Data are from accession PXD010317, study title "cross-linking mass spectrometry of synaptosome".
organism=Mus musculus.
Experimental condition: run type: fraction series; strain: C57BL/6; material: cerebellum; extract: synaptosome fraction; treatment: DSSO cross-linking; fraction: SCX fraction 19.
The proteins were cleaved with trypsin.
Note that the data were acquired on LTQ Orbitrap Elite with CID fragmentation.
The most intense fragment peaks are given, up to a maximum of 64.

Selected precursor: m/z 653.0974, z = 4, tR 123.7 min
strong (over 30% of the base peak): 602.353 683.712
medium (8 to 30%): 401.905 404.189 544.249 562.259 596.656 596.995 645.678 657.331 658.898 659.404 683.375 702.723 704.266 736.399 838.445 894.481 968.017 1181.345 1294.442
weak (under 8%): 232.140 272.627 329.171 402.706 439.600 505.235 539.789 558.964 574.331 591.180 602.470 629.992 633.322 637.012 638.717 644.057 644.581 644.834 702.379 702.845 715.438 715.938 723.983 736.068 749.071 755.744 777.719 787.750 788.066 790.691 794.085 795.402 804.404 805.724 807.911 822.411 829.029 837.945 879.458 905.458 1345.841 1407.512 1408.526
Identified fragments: nothing assigned
Best hit: not identified
Neutral mass: 2608.360 Da